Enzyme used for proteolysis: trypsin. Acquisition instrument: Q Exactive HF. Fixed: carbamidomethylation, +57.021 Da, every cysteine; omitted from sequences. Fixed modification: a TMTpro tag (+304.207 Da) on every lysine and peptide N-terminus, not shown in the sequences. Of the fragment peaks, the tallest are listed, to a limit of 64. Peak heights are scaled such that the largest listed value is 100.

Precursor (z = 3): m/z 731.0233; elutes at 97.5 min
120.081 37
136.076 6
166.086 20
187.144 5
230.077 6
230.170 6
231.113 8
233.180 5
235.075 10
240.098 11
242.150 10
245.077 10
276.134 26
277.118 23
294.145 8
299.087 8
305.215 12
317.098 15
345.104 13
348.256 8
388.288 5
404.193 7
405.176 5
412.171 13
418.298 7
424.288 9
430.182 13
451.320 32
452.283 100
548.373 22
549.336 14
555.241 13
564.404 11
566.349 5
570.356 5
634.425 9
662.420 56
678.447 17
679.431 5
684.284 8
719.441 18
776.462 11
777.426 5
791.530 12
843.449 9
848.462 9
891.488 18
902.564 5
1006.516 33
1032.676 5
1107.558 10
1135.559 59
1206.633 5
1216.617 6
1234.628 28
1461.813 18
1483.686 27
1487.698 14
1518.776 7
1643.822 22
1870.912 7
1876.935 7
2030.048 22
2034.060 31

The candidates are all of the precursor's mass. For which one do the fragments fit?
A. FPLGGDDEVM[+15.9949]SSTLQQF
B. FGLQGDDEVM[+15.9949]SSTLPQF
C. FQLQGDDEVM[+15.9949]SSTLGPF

FPLGGDDEVM[+15.9949]SSTLQQF, listed as A. Count of matched b and y ions: 11 for A, 3 for B and 3 for C.

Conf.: high
Peak assignments: immonium F (120.081); y1 (166.086); int GGD (230.077); int M[+15.9949]S (235.075); int LQ (242.150); int DE (245.077); y2-H2O (276.134); y2-NH3 (277.118); y2 (294.145); intact tag (305.215); int GGDD (345.104); y3-H2O (404.193); y3-NH3 (405.176); a1 (424.288); b1 (452.283); b2 (549.336); int PLGGDD (555.241); a3 (634.425); b3 (662.420); b4 (719.441); b5 (776.462); b6 (891.488); b7 (1006.516); a8 (1107.558); b8 (1135.559); a9 (1206.633); b9-H2O (1216.617); b9 (1234.628)